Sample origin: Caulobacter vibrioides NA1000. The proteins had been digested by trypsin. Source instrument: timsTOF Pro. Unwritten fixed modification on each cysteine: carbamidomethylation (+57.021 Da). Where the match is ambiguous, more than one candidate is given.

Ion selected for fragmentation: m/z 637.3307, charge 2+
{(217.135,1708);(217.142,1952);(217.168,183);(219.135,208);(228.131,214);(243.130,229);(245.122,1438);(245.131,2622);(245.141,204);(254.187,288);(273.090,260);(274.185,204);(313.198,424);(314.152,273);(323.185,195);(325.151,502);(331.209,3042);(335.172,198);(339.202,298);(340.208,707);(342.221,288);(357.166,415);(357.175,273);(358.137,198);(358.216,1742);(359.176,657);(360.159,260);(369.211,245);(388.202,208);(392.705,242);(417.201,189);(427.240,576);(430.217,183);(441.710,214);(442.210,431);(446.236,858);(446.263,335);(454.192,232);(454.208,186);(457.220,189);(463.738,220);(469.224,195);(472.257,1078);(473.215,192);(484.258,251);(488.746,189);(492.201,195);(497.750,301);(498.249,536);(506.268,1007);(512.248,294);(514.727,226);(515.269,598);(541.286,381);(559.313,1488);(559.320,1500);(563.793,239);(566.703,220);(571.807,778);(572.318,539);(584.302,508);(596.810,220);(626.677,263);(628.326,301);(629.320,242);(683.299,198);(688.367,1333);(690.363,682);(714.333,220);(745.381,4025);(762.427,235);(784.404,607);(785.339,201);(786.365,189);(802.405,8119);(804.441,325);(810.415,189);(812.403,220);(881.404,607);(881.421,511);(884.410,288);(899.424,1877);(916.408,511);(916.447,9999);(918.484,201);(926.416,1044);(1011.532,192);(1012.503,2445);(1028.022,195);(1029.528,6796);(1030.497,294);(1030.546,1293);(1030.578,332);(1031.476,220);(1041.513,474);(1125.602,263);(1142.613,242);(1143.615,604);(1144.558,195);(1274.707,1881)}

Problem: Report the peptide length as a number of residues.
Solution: Its length is 12 residues.

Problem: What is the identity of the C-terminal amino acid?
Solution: R, that is, arginine.

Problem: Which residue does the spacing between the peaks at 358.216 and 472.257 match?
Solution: The gap equals 114.041 and corresponds to asparagine (N), which has a residue mass of 114.043.

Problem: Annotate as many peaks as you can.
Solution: 274.185 y2, 331.209 y3, 446.236 y4, 559.320 y5, 688.367 y6, 745.381 y7, 802.405 y8, 916.447 y9, 1029.528 y10, 515.269 y10++, 1142.613 y11, 571.807 y11++, 245.131 b2, 358.216 b3, 472.257 b4, 313.198 y3-H2O, 784.404 y8-H2O, 392.705 y8-H2O++, 899.424 y9-NH3, 1011.532 y10-H2O, 1012.503 y10-NH3, 506.268 y10-H2O++, 1125.602 y11-NH3, 340.208 b3-H2O, 512.248 b5-NH3, 810.415 b8-H2O, 926.416 b9-NH3, 217.135 a2, 628.326 precursor-H2O++, 357.175 int. GGEL, 358.137 int. NGGE

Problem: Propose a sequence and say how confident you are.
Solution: MLLNGGELDGVR
Probability correct: 99%

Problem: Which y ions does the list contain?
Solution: y2, y3, y4, y5, y6, y7, y8, y9, y10 and y11.

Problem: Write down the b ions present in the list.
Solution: b2, b3 and b4.

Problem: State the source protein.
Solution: Beta-lactamase family protein (CCNA_03294, A0A0H3CB89), residues 285 to 296.

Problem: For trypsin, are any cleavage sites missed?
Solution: No, none.